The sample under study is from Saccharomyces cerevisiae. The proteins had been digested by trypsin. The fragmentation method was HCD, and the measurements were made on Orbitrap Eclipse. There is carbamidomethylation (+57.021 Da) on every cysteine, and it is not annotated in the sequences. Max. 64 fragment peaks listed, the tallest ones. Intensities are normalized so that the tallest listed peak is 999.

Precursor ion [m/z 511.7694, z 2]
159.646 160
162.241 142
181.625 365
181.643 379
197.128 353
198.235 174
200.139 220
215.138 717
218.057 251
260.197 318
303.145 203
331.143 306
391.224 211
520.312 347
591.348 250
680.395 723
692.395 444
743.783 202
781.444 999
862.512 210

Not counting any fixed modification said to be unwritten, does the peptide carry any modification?
No, none.

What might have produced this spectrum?
CGITAPYLK 0.99

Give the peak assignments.
ion	m/z
b2	218.057
y2	260.197
a3	303.145
b3	331.143
y4	520.312
y5	591.348
y6	692.395
y8	862.512

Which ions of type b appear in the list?
b2 and b3.

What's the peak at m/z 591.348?
The signal at m/z 591.348 corresponds to y5, namely the last 5 residues (APYLK), charge 1+.